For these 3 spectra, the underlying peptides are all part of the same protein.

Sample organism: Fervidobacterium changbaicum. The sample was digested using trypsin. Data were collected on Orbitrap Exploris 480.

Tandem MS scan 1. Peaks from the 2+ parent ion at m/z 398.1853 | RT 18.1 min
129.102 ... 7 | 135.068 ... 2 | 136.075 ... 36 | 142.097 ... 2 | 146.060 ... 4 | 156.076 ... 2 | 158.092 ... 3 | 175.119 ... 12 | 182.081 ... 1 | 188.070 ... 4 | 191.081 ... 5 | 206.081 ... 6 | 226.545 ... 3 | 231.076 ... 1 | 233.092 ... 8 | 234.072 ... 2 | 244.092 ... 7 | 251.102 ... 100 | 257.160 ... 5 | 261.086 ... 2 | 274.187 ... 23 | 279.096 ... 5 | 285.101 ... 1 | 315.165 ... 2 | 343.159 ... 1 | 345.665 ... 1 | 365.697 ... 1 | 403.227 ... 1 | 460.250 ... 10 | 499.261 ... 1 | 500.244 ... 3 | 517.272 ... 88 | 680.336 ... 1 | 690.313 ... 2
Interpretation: DYGGEVR (99%)
Matched peaks: 136.075 is Y immonium; 158.092 is y1-NH3; 175.119 is y1; 244.092 is internal GGE; 251.102 is a2; 257.160 is y2-NH3; 261.086 is b2-H2O; 274.187 is y2; 279.096 is b2; 343.159 is internal GGEV; 403.227 is y3; 460.250 is y4; 499.261 is y5-H2O; 500.244 is y5-NH3; 517.272 is y5; 680.336 is y6

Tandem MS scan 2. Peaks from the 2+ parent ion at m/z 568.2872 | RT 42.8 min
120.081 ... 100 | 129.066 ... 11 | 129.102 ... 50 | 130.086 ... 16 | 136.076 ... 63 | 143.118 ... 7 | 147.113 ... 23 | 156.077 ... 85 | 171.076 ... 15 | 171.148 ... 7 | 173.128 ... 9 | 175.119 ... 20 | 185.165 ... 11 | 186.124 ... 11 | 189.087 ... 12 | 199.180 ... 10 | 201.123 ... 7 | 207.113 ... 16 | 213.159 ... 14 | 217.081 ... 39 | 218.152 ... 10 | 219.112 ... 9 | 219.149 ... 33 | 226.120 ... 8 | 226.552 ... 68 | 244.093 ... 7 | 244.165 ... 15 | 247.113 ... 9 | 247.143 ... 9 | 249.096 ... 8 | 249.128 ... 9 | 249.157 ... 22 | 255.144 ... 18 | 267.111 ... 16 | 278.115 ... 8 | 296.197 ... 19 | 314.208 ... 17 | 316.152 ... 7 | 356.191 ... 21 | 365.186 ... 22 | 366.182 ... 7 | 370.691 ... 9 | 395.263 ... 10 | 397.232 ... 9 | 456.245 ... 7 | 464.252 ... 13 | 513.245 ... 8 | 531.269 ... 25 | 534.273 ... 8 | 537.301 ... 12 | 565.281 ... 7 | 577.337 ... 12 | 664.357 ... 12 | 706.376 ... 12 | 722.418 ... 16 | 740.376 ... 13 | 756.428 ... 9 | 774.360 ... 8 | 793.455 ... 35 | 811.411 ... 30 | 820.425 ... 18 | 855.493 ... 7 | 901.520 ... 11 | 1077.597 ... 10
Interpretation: TDVNELVM(+15.99)AK (99%)
Matched peaks: 129.102 is y1-H2O; 130.086 is y1-NH3; 147.113 is y1; 189.087 is a2; 201.123 is y2-NH3; 217.081 is b2; 218.152 is y2; 316.152 is b3; 365.186 is y3; 464.252 is y4; 577.337 is y5; 706.376 is y6; 756.428 is y7-CH4SO; 820.425 is y7; 855.493 is y8-CH4SO
Probable co-eluting peptide: FVEHINAVAGKYNIK (3+), giving 247.143 is b2; 513.245 is b4; 537.301 is y4; 722.418 is y6; 740.376 is b6; 793.455 is y7; 811.411 is b7

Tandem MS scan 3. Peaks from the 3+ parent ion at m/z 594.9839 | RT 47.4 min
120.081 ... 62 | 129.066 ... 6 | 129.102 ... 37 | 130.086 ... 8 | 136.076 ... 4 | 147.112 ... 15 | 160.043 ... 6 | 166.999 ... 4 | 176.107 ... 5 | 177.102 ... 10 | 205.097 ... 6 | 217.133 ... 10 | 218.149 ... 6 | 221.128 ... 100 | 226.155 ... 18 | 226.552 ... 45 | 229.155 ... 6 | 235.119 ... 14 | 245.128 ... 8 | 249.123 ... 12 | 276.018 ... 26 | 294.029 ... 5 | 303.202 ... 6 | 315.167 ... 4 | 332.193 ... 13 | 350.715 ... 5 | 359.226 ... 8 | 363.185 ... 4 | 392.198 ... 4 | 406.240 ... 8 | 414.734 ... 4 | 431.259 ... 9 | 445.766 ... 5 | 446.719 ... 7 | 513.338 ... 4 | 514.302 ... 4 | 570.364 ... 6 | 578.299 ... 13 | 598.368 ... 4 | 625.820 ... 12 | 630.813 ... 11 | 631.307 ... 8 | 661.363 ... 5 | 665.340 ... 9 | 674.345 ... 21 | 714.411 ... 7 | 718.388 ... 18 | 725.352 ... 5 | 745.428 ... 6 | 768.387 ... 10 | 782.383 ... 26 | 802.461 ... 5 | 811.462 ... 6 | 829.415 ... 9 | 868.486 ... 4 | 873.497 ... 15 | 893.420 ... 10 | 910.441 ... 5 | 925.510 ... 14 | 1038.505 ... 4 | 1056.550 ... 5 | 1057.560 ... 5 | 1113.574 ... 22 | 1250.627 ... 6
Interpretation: KPKPFFGAQGFM(+15.99)VNAK (99%)
Matched peaks: 120.081 is F immonium; 129.102 is y1-H2O; 130.086 is y1-NH3; 147.112 is y1; 218.149 is y2; 226.155 is b2; 315.167 is y3-NH3; 332.193 is y3; 363.185 is y6++; 392.198 is internal PFF; 431.259 is y4; 578.299 is y5; 598.368 is b5; 661.363 is y6-CH4SO; 718.388 is y7-CH4SO; 725.352 is y6; 745.428 is b6; 782.383 is y7; 802.461 is b7; 873.497 is b8; 893.420 is y8-NH3; 910.441 is y8; 1038.505 is y10
Probable co-eluting peptide: TFSTPHGMGGPGSGPIGVK (3+), giving 249.123 is b2; 303.202 is y3; 513.338 is y5; 714.411 is y8; 811.462 is y9; 868.486 is y10; 925.510 is y11; 1056.550 is y12; 1113.574 is y13; 1250.627 is y14

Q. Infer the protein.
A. Maltose ABC transporter substrate-binding protein (CBS1_02385, A0ABX5QQG3).

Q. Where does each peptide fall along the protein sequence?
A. DYGGEVR (158-164), KPKPFFGAQGFMVNAK (275-290), TDVNELVMAK (325-334).

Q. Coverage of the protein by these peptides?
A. Out of 395 residues, 33; that is 8%.